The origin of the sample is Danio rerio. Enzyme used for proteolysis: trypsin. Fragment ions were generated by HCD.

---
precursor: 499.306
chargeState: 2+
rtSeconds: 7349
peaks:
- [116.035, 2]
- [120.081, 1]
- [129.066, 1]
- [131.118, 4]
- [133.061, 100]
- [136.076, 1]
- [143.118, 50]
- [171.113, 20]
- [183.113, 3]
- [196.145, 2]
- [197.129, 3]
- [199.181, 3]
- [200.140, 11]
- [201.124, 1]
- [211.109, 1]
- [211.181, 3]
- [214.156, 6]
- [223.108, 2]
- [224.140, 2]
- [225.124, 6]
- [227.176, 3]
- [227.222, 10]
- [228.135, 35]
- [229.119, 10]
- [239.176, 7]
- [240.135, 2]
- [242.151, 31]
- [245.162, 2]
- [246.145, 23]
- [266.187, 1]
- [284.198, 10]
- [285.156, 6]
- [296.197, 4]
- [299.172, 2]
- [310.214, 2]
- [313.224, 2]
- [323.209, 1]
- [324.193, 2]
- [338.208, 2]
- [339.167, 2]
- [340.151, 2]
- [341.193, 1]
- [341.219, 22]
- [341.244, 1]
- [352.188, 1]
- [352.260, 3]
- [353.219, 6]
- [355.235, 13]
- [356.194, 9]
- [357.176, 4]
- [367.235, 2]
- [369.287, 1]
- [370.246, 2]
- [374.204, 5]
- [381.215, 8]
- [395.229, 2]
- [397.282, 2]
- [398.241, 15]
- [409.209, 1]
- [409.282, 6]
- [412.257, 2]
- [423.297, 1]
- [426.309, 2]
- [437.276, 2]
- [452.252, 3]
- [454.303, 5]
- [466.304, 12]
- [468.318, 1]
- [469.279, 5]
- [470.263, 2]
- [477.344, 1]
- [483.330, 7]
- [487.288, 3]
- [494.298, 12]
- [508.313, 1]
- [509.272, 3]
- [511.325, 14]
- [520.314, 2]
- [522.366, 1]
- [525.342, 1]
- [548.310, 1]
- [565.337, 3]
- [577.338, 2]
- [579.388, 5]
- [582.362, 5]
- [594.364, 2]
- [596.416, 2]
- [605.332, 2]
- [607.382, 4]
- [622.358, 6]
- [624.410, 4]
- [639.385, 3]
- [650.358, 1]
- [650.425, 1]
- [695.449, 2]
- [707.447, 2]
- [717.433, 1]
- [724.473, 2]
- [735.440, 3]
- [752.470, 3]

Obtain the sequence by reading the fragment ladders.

A neutral mass of 996.597 Da follows from the precursor at m/z 499.306 with charge 2+.

y series, read from the C-terminus, starting from water plus a proton (19.018):
y1 133.061: +114.043 = N
y2 246.145: +113.084 = L/I
y3 374.204: +128.059 = Q
y4 487.288: +113.084 = L/I
The gap from the last y ion to the whole peptide (MH+) is 510.32, which corresponds to a stretch that the mass alone does not identify

b ladder from the N-terminus, baseline proton = 1.007:
b2 171.113: +170.106 = a gap that could be A + V, or G + L/I
b3 284.198: +113.085 = L/I
b4 398.241: +114.043 = N
b5 511.325: +113.084 = L/I
b6 624.410: +113.085 = L/I
b7 752.470: +128.060 = Q
Last b -> MH+ - H2O (whole peptide): 227.12 = a gap that could be A + R, or L/I + N, or Q + V

Combined: <170.106>LNLLQLN. These steps give only the mass of each gap. Each L may be isoleucine.

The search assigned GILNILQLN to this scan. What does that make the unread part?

The gap of 170.106 is GI, calculated 170.106.
Peptide mass: 996.597 Da (calculated).

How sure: 0.99
Fragment matches:
- y1-NH3, 116.035
- y1, 133.061
- a2, 143.118
- b2, 171.113
- int(IL-CO), 199.181
- int(LQ-CO), 214.156
- int(IL), 227.176
- y2-H2O, 228.135
- y2-NH3, 229.119
- int(LQ), 242.151
- y2, 246.145
- b3-H2O, 266.187
- b3, 284.198
- int(ILN), 341.219
- int(ILQ), 355.235
- y3-H2O, 356.194
- y3-NH3, 357.176
- a4, 370.246
- y3, 374.204
- b4-NH3, 381.215
- b4, 398.241
- int(ILNI), 454.303
- int(ILQL), 468.318
- y4-H2O, 469.279
- y4-NH3, 470.263
- a5, 483.330
- y4, 487.288
- b5-NH3, 494.298
- b5, 511.325
- a6, 596.416
- b6-NH3, 607.382
- b6, 624.410
- a7, 724.473
- b7-NH3, 735.440
- b7, 752.470